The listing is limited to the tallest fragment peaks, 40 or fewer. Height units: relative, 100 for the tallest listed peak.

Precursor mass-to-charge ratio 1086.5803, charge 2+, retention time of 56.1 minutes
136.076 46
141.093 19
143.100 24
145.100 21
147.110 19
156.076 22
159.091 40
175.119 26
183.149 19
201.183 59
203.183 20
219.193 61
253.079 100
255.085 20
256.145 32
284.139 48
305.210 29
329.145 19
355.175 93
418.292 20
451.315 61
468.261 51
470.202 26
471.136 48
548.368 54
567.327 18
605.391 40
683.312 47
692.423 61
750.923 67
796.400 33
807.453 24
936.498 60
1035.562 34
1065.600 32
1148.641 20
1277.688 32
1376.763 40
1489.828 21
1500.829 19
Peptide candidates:
#1 VNDPWAIVELVEDSGPK(+304.21), 0.99
Mods: an iTRAQ 8-plex tag on K17
Formula: C91[13C]7H154N23[15N]O31
Calculated mass: 2171.1417 Da
Intensity explained: 53%
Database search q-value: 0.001
Organism: Penaeus vannamei
Measured neutral mass: 2171.146 Da
Residues whose order the peaks leave open: V1-D3, P4-A6
Fragment matches: 159.091 (immonium W), 305.210 (intact tag), 329.145 (b3), 355.175 (int(PWA)), 451.315 (y1), 468.261 (int(PWAI)), 470.202 (int(DPWA)), 548.368 (y2), 567.327 (int(PWAIV)), 605.391 (y3), 683.312 (b6), 692.423 (y4), 796.400 (b7), 807.453 (y5), 936.498 (y6), 1035.562 (y7), 1148.641 (y8), 1277.688 (y9), 1376.763 (y10), 1489.828 (y11)

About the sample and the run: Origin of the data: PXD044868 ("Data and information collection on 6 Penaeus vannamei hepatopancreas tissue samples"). The biological material was derived from Penaeus vannamei. Protease used: trypsin. Instrument: Q Exactive HF.